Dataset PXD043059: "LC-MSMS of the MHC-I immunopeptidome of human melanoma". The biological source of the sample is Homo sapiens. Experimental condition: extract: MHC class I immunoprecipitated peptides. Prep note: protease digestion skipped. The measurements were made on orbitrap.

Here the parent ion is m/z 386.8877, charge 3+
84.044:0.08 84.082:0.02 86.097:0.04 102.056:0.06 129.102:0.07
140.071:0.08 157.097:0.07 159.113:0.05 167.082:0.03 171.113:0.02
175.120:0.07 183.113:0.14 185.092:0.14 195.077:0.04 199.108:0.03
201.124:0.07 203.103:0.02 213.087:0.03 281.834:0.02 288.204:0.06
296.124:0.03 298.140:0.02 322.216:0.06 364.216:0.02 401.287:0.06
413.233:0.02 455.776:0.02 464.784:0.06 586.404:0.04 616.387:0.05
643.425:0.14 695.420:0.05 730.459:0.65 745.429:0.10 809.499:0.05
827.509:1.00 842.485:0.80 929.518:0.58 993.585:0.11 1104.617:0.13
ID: ETTPSGGKILR (high)
Chemical formula: C49H87N15O17
Error: +0.7 ppm
Share of listed intensity explained: 54%
Cleavages seen: 8 of 10
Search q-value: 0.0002
From protein: Dipeptidyl peptidase 8 (DPP8, Q6V1X1)
Species: Homo sapiens
Precursor neutral mass: 1157.641 Da
Order not fixed by the main ion series: E1-T2, G7-K8
Assigned peaks: y8 827.509; y7 730.459; int(PS) 185.092; y6 643.425; imm(E-H2O) 84.044; int(PS-CO) 157.097; y1 175.120; y3 401.287; y9 2+ 464.784; y6 2+ 322.216; y2 288.204; a1 102.056; y8-H2O 809.499; imm(L/I) 86.097; y5 586.404; int(TP) 199.108; b2-H2O 213.087; int(PS-H2O) 167.082; int(TP-CO) 171.113; a2 203.103; y9-H2O 2+ 455.776; imm(K-NH3) 84.082